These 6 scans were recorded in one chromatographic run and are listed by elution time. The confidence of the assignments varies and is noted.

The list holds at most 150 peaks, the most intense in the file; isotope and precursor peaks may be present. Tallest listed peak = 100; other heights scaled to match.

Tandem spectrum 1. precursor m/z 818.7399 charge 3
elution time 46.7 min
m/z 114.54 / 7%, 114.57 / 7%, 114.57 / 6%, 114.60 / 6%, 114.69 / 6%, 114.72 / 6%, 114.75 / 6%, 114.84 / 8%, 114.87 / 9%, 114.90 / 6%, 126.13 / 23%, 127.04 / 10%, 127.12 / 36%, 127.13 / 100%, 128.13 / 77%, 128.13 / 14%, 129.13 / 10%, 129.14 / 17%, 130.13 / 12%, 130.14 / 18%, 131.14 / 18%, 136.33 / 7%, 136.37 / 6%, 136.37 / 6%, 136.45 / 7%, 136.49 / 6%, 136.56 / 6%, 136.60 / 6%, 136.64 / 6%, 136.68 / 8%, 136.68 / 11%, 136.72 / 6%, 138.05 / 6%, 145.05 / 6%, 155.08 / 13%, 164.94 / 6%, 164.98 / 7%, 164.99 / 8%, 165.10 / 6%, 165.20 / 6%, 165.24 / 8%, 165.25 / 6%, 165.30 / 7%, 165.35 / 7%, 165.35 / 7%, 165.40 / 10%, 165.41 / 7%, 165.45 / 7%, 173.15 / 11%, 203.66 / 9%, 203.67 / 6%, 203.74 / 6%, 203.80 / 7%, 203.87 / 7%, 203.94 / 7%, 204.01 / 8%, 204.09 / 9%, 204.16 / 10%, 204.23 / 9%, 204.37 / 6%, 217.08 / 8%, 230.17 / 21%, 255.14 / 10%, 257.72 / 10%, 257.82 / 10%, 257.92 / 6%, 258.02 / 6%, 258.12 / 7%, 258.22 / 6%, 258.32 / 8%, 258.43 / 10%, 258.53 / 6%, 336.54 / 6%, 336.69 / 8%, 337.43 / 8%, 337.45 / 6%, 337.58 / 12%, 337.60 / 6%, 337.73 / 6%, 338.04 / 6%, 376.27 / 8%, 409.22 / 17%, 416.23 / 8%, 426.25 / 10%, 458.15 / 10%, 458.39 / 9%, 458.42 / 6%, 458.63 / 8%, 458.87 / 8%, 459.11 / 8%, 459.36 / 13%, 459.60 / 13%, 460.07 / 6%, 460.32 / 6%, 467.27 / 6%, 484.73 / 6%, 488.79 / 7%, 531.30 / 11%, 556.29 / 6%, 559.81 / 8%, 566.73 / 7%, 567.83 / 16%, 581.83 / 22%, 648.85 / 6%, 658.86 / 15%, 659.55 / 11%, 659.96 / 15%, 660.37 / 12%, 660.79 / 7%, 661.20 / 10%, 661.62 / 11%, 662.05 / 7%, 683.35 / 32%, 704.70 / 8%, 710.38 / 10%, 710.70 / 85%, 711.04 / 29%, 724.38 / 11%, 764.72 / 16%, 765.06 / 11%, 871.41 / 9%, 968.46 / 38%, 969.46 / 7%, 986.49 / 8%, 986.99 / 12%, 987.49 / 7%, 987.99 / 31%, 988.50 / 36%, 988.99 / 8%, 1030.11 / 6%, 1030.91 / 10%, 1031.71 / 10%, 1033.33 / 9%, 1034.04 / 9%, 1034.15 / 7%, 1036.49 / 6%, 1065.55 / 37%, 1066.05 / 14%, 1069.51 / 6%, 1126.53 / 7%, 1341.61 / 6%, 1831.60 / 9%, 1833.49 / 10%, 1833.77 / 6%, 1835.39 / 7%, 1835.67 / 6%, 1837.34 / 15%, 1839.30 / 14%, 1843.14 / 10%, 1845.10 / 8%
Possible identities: no confident match
Neutral mass: 2453.198 Da

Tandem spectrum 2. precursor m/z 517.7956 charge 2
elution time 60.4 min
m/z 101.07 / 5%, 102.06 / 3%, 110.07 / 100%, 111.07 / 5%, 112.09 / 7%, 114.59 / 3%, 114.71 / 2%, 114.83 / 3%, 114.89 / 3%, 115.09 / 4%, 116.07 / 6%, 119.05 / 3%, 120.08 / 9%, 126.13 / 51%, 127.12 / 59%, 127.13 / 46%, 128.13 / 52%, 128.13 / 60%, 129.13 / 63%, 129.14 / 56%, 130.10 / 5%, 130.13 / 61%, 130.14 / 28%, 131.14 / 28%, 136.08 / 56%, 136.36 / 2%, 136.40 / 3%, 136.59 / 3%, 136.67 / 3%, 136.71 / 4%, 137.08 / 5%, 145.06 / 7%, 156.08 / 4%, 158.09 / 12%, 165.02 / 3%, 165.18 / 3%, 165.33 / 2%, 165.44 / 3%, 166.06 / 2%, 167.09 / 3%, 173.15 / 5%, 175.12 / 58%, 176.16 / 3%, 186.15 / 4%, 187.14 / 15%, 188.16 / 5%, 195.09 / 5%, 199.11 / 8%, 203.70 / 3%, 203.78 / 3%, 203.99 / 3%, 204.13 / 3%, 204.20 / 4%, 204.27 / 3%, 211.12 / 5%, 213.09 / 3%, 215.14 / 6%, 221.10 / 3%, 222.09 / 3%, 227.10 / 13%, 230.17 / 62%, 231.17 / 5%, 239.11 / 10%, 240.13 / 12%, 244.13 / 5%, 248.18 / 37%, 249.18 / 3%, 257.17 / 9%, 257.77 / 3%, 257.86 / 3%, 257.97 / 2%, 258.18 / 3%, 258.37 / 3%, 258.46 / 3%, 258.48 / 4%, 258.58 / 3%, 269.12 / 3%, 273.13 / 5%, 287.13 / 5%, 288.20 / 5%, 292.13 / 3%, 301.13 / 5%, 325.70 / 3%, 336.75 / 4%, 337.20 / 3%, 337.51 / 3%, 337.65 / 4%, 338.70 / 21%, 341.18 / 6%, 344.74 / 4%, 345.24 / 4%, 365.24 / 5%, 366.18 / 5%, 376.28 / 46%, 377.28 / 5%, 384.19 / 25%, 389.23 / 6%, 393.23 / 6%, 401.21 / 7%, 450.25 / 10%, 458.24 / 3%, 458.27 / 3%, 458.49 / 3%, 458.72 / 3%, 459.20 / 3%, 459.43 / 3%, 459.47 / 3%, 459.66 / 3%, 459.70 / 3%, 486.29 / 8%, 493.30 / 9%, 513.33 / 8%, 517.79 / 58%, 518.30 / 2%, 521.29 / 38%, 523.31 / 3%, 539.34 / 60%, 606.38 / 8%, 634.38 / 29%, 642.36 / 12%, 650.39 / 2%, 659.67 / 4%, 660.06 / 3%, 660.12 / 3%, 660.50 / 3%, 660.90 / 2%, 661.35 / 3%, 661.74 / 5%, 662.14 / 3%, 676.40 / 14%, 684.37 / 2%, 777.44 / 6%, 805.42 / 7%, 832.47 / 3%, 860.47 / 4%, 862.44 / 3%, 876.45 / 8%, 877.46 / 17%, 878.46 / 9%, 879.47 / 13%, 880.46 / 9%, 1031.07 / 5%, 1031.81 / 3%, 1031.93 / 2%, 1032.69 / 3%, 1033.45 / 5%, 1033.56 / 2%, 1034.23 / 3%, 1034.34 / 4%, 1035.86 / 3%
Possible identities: not identified
Neutral mass: 1033.577 Da

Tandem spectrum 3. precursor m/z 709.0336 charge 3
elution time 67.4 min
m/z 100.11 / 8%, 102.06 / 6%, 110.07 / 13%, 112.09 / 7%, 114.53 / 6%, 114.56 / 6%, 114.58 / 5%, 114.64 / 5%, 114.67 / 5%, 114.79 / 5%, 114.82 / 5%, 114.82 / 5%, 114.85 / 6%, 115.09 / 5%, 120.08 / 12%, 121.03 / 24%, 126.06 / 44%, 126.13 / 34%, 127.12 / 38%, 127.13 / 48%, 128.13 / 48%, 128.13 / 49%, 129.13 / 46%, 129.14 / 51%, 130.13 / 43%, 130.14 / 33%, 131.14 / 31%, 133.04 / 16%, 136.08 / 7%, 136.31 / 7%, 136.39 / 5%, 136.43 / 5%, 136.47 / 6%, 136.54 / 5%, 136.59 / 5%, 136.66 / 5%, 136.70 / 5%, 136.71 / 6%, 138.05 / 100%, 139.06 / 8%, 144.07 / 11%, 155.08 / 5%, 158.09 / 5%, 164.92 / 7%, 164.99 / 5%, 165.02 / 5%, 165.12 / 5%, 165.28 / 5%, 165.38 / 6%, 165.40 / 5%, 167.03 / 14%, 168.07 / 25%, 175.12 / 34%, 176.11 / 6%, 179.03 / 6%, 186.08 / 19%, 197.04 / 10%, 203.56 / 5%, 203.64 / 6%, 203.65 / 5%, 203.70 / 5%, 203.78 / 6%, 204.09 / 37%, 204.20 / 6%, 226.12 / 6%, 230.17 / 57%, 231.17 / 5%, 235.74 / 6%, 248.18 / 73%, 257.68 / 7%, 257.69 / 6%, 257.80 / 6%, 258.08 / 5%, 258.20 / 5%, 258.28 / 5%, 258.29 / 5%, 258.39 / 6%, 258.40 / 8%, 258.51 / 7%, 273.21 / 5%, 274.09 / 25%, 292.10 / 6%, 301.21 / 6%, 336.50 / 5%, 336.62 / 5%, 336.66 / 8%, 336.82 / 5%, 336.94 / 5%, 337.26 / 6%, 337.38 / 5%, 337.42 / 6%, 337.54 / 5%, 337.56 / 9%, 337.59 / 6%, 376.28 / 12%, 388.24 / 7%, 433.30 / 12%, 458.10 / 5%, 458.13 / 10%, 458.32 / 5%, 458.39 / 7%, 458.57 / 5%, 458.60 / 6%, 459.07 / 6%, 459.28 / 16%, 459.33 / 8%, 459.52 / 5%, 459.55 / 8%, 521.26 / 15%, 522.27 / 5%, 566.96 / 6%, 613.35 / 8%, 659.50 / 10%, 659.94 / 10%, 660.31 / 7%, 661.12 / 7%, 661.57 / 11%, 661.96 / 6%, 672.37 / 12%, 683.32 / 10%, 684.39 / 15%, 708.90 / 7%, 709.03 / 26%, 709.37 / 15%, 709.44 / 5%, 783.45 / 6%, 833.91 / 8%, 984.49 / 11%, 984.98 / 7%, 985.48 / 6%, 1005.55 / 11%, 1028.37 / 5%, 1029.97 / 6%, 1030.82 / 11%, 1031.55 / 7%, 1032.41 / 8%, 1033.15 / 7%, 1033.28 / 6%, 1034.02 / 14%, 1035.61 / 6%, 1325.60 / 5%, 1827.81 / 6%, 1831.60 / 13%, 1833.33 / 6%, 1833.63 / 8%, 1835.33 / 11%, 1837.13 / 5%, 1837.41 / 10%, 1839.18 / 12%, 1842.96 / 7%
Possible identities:
1. (tmt)-ASAPGAVC(cam)C(cam)PPRPALSER (confidence 85%)
2. something else (confidence 15%)
Mods: a TMT 6/10/11-plex tag on the N-terminus, carbamidomethylation on C8 and carbamidomethylation on C9
From protein: Heparin binding growth factor (Hdgf, A0AA74KSY4)
Position in protein: 11-28
Neutral mass: 2124.079 Da
Stretches of unproven order: P4-G5, C8-R12, P13-E17
Identified fragments:
175.12	y1
672.37	y6
833.91	y15++
301.21	b1
388.24	b2
459.28	b3
613.35	b5
684.39	b6
783.45	b7
158.09	y1-NH3
1005.55	y9-NH3
1325.60	y11-NH3
273.21	a1
709.03	p+++
102.06	E immonium
112.09	R-NH3 immonium
133.04	C(cam) immonium
230.17	intact tag
126.13	reporter ion
127.12	reporter ion
127.13	reporter ion
128.13	reporter ion
128.13	reporter ion
129.13	reporter ion
129.14	reporter ion
130.13	reporter ion
130.14	reporter ion
131.14	reporter ion
231.17	intact tag isotope
709.37	p+++ isotope

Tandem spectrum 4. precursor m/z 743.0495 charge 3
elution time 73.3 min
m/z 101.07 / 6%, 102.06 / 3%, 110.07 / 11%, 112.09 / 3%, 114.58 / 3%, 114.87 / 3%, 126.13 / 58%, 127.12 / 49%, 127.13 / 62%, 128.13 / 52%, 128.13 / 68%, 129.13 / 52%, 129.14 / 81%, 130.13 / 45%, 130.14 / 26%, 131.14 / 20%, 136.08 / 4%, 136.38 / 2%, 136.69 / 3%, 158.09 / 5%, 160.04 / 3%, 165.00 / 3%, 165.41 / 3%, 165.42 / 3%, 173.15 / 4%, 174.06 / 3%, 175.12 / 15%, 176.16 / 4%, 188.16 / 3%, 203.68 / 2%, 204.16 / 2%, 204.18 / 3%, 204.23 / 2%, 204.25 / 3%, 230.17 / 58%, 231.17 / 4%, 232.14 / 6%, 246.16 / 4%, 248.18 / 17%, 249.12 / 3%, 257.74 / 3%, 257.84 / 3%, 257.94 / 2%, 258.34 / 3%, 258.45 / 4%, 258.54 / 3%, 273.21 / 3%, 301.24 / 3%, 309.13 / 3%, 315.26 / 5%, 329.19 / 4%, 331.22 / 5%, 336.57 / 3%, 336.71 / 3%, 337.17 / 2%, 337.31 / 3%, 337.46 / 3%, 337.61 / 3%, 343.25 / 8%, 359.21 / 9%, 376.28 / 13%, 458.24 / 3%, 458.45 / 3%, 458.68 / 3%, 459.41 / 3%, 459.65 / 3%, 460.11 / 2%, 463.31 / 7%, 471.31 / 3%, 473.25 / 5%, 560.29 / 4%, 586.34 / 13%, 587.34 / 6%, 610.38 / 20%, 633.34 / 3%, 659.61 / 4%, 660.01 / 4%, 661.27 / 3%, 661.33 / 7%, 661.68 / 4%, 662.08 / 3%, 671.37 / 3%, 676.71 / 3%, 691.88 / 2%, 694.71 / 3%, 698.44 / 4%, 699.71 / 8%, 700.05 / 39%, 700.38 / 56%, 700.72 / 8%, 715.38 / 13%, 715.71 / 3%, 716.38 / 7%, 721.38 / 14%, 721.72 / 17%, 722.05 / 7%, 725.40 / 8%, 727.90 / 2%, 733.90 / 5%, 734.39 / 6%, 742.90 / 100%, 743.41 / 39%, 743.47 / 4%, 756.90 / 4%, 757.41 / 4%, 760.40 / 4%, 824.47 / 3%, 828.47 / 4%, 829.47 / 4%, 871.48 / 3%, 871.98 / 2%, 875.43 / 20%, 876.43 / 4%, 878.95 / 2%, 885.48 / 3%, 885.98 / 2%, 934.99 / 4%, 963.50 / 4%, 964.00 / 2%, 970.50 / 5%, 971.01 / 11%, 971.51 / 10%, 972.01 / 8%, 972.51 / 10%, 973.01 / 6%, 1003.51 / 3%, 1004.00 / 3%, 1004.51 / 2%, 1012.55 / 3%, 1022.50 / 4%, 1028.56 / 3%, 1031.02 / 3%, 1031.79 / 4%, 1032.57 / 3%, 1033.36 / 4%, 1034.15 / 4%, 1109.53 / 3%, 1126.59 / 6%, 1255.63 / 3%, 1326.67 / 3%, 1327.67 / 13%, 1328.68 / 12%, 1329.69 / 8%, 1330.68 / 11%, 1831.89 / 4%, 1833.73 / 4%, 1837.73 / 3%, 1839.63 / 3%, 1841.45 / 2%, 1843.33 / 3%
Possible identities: not identified
Neutral mass: 2226.127 Da

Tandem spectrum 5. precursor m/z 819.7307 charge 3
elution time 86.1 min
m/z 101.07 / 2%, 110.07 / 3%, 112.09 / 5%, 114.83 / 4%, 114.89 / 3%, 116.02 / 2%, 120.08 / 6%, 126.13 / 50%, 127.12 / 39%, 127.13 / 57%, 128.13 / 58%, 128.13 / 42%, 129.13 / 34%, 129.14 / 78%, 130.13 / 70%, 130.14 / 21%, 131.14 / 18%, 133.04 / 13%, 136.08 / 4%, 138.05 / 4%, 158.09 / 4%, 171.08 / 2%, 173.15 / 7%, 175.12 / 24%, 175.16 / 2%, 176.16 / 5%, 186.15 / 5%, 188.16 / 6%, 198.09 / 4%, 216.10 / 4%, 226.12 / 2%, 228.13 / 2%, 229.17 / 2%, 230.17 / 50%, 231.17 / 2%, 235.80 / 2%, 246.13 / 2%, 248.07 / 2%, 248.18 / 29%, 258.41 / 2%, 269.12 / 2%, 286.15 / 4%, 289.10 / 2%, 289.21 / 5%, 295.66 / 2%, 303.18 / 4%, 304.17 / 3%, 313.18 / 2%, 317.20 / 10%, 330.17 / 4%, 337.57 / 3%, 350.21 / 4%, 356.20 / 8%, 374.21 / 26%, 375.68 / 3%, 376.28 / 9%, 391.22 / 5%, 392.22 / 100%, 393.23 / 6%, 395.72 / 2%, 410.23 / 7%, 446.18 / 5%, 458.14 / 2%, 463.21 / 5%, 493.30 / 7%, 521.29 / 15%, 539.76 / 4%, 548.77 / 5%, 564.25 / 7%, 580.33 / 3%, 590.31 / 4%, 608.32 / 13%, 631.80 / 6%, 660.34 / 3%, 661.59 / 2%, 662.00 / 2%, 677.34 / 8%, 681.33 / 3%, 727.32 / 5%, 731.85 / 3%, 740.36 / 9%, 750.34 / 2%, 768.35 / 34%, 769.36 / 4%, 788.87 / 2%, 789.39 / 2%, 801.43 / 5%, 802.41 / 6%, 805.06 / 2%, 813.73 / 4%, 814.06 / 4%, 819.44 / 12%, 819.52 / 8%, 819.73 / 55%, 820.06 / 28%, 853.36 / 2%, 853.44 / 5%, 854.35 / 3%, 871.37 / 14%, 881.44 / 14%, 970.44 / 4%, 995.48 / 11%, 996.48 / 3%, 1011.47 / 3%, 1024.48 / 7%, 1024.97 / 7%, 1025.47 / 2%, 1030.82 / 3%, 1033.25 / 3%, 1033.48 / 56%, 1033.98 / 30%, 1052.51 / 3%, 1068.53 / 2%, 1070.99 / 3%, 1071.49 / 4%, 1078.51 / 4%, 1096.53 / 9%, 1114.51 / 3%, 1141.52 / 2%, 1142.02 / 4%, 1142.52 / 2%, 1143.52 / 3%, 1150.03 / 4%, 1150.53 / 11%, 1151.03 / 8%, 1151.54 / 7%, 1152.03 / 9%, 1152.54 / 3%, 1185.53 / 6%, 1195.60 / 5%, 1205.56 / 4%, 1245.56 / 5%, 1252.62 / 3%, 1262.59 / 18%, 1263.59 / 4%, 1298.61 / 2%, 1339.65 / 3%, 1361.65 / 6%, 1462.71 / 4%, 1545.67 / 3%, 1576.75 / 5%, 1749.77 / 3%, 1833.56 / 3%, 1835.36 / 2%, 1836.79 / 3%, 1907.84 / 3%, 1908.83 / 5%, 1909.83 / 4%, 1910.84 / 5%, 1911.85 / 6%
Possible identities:
1. (tmt)-SSC(cam)LDEQRRELGC(cam)LDAYR (confidence 35%)
2. something else (confidence 65%)
Neutral mass: 2456.170 Da
Identified fragments:
175.12	y1
1096.53	y9
548.77	y9++
1252.62	y10
1070.99	y17++
317.20	b1
564.25	b3
677.34	b4
1205.56	b8
1361.65	b9
681.33	b9++
802.41	b11++
158.09	y1-NH3
1078.51	y9-H2O
539.76	y9-H2O++
289.21	a1
813.73	p-H2O+++
819.73	p+++
101.07	Q immonium
112.09	R-NH3 immonium
133.04	C(cam) immonium
136.08	Y immonium
230.17	intact tag
126.13	reporter ion
127.12	reporter ion
127.13	reporter ion
128.13	reporter ion
128.13	reporter ion
129.13	reporter ion
129.14	reporter ion
130.13	reporter ion
130.14	reporter ion
131.14	reporter ion
231.17	intact tag isotope
814.06	p-H2O+++ isotope
820.06	p+++ isotope
1071.49	y17++ isotope

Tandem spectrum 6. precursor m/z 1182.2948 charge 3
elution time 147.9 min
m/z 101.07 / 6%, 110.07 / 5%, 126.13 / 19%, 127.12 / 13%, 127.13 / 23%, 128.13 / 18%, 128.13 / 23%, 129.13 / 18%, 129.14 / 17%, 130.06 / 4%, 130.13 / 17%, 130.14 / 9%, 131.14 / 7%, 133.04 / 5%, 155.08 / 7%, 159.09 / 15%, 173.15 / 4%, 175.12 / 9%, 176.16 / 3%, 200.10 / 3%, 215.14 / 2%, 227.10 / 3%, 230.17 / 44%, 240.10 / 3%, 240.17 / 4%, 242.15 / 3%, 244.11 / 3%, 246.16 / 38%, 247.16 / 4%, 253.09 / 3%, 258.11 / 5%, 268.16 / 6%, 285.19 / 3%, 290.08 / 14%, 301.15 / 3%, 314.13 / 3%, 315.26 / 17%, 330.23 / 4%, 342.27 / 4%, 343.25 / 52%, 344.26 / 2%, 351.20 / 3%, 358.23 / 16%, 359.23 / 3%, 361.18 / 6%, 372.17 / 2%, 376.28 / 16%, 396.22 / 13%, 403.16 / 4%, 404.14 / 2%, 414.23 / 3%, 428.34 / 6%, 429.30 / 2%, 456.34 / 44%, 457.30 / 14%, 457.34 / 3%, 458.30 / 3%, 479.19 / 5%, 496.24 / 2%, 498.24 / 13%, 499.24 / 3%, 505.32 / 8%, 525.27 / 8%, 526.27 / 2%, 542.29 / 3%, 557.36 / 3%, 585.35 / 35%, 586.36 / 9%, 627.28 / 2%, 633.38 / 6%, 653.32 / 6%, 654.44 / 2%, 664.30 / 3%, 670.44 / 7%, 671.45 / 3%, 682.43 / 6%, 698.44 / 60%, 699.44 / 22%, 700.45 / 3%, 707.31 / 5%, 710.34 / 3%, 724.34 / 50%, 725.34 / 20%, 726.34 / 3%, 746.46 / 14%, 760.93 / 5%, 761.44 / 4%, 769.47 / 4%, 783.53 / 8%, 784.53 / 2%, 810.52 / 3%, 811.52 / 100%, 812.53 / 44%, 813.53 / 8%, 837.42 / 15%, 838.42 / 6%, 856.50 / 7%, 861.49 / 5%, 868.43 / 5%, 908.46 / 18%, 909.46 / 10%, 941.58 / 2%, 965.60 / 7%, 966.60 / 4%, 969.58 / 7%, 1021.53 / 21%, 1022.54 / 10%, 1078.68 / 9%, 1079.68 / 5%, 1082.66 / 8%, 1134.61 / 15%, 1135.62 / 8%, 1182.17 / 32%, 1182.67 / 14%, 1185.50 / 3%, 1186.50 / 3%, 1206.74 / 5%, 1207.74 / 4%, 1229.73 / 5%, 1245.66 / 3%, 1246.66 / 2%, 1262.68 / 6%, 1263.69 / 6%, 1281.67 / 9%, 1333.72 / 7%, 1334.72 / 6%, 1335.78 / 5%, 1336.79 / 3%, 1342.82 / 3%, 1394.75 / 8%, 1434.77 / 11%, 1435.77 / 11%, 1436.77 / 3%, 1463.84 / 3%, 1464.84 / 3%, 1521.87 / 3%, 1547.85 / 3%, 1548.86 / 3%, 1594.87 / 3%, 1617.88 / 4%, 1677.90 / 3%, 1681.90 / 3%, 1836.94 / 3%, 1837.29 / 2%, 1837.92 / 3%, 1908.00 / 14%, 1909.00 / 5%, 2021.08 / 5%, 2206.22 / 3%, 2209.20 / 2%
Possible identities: no confident match
Neutral mass: 3543.863 Da

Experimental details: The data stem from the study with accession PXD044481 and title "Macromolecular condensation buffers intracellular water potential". organism=Mus musculus. Sample details: material: primary lung fibroblasts; tmt channels: control, hypoosmotic, hyperosmotic, low temperature, high temperature (duplicates) mixed in one run. Protein digestion was performed with trypsin. MS2 spectra: HCD, acquired on Q Exactive.